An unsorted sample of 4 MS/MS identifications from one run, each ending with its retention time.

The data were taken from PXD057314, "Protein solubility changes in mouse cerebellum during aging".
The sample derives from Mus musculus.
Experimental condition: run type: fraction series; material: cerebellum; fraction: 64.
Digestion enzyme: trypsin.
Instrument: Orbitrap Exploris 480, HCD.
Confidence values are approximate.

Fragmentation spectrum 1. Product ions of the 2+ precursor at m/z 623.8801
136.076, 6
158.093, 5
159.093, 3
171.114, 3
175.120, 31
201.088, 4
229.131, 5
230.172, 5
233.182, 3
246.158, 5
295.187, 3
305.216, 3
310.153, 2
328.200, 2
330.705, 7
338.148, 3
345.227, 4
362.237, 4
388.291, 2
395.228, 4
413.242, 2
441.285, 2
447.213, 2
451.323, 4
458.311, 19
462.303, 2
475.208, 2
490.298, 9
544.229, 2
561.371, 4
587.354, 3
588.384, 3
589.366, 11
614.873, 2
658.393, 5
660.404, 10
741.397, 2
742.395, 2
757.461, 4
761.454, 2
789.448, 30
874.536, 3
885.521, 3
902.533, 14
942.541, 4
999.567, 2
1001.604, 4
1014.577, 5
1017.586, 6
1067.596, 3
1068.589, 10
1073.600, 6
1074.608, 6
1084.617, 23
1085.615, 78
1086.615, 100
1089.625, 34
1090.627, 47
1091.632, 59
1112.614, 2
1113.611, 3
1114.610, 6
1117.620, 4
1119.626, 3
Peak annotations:
175.120,y1 +R
246.158,y2 +A
345.227,y3 +V
458.311,y4 +L
587.354,y5 +E
658.393,y6 +A
757.461,y7 +V
885.521,y8 +Q
362.237,b1 +(+304.21)-G
490.298,b2 +Q
589.366,b3 +V
660.404,b4 +A
789.448,b5 +E
902.533,b6 +L
1001.604,b7 +V
158.093,y1-17
229.131,y2-17
328.200,y3-17
441.285,y4-17
462.303,a2
561.371,a3
761.454,a5
874.536,a6
614.873,prec-18(2+)
413.242,internal-VAEL
305.216,whole tag
Ranking: {"(+304.21)-GQVAELVAR": "99%"}
tR = 65.8 min

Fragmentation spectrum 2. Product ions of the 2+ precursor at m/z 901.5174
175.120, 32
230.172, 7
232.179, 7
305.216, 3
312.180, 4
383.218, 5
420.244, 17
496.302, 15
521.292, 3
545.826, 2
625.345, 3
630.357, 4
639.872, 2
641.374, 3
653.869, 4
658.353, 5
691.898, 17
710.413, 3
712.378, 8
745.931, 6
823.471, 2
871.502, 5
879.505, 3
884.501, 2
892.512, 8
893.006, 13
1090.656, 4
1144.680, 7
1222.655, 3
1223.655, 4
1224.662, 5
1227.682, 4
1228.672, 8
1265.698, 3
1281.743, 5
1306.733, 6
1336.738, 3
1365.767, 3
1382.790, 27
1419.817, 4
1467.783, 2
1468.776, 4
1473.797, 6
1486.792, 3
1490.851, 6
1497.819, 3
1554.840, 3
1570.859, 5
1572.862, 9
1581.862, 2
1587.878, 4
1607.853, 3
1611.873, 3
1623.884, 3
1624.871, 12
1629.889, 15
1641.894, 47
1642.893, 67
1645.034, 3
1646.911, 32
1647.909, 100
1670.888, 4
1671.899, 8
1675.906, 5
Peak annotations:
175.120,y1 +R
312.180,y2 +H
383.218,y3 +A
496.302,y4 +I
625.345,y5 +E
712.378,y6 +S
1144.680,y7 +K(+304.21)
1281.743,y8 +H
641.374,y8(2+)
1382.790,y9 +T
691.898,y9(2+)
420.244,b1 +(+304.21)-D
521.292,b2 +T
658.353,b3 +H
1090.656,b4 +K(+304.21)
1306.733,b6 +SE
653.869,b6(2+)
1419.817,b7 +I
710.413,b7(2+)
1490.851,b8 +A
745.931,b8(2+)
1365.767,y9-17
630.357,a3
892.512,prec-18(2+)
893.006,prec-17(2+)
305.216,whole tag
Ranking: {"(+304.21)-DTHK(+304.21)SEIAHR": "99%"}
tR = 13.8 min

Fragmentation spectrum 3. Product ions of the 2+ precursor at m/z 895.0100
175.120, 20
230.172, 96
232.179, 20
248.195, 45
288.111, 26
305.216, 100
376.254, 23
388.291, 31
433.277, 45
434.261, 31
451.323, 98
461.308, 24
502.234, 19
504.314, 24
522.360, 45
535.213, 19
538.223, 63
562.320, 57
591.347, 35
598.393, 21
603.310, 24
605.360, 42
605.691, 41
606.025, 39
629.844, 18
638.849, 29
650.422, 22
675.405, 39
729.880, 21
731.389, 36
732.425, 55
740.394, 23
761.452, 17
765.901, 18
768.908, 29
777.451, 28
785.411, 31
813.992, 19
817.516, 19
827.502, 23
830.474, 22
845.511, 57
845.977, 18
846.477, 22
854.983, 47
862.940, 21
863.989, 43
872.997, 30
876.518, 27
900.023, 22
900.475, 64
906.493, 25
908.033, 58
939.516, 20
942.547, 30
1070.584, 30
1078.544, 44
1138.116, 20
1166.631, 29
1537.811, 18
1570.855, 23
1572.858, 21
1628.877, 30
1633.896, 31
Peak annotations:
451.323,y1 +K(+304.21)
598.393,y2 +F
433.277,b1 +(+304.21)-Q
504.314,b2 +A
605.360,b3 +T
777.451,b5 +AT
906.493,b6 +E
1078.544,b8 +GD
305.216,whole tag
Ranking: {"(+304.21)-QATATEGDIFK(+304.21)": "99%"}
tR = 83.8 min

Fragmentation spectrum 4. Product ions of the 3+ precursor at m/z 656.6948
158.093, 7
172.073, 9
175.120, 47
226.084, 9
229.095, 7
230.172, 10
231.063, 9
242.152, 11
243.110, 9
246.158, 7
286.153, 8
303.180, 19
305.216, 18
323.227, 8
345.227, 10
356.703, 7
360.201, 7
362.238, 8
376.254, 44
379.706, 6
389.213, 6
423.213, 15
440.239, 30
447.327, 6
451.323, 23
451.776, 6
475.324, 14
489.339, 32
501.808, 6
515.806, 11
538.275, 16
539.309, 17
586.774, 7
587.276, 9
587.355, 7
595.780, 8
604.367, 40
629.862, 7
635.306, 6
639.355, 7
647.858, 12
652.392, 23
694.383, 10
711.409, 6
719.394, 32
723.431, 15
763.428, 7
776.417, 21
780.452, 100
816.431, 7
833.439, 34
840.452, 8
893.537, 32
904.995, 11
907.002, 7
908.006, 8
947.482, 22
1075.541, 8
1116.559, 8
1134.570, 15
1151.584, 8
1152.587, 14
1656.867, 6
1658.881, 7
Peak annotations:
175.120,y1 +R
303.180,y2 +Q
440.239,y3 +H
539.309,y4 +V
652.392,y5 +L
723.431,y6 +A
780.452,y7 +G
893.537,y8 +L
376.254,b1 +(+304.21)-A
489.339,b2 +L
604.367,b3 +D
719.394,b4 +D
776.417,b5 +G
833.439,b6 +G
947.482,b7 +N
1075.541,b8 +Q
158.093,y1-17
286.153,y2-17
423.213,y3-17
763.428,y7-17
172.073,internal-GN
229.095,internal-GGN
231.063,internal-DD
242.152,internal-QL
243.110,internal-NQ
305.216,whole tag
Ranking: {"(+304.21)-ALDDGGNQLGALVHQR": "99%"}
tR = 85.5 min